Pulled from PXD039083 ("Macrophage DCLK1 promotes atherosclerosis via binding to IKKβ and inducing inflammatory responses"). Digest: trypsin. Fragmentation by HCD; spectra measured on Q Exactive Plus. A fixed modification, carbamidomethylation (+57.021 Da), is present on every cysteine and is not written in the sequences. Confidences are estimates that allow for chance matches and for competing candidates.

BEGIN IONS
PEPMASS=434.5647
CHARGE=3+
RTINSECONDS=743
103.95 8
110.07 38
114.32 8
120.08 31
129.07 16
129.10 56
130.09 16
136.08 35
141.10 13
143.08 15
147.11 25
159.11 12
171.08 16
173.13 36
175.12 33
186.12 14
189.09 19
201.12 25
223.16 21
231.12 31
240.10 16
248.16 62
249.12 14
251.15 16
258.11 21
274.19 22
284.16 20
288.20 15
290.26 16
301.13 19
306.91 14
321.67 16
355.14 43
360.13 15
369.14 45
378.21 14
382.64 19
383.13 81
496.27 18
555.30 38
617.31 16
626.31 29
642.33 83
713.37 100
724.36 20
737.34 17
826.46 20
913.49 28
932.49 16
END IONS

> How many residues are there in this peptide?
It contains 13 residues.

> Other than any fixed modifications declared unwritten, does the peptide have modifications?
The answer is no.

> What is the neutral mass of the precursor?
Result 1300.672 Da; calc: (m/z − 1.00728) × 3.

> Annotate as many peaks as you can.
110.07 = H immonium; 173.13 = a2; 175.12 = y1; 201.12 = b2; 274.19 = y2; 321.67 = y6^2; 555.30 = y5; 642.33 = y6; 713.37 = y7; 826.46 = y8; 913.49 = y9

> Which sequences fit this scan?
* LSSTSLASGHSVR 0.99

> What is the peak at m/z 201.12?
Ion: b2. m/z: 201.12. Corresponds to the first 2 residues (LS), charge 1+.

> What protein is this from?
Serine/threonine-protein kinase D2 (PRKD2, Q9BZL6), residues 196 to 208.

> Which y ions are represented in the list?
y1, y2, y5, y6, y7, y8 and y9.